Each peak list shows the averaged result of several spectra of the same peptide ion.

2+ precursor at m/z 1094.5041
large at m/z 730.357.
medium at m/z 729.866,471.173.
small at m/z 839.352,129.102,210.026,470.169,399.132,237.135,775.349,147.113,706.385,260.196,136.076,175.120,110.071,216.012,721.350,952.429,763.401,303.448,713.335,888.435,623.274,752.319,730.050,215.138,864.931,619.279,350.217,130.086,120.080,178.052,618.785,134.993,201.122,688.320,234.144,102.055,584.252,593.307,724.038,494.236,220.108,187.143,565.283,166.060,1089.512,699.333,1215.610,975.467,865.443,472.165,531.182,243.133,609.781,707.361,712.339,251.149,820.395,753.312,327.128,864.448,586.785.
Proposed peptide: VHLADGLGPDNM[Oxidation]LSEEAM[Oxidation]TR [firm]
Backbone bonds with an ion: 13 of 19
Protein: Exopolyphosphatase (ppx, P0AFL6)
Identified fragments: 839.352 = y7, 237.135 = b2, 775.349 = y7-CH4SO, 706.385 = b7, 175.120 = y1, 110.071 = imm. H, 952.429 = y8, 763.401 = b8, 888.435 = y8-CH4SO, 623.274 = y5, 752.319 = y6, 619.279 = b12^2 iso1, 350.217 = b3, 618.785 = b12^2, 688.320 = y6-CH4SO, 102.055 = imm. E, 593.307 = b6, 494.236 = y4, 1089.512 = b11, 975.467 = b10, 609.781 = b12-H2O^2, 753.312 = y6 iso1

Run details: Derived from Escherichia coli. Tandem mass spectra were obtained by HCD.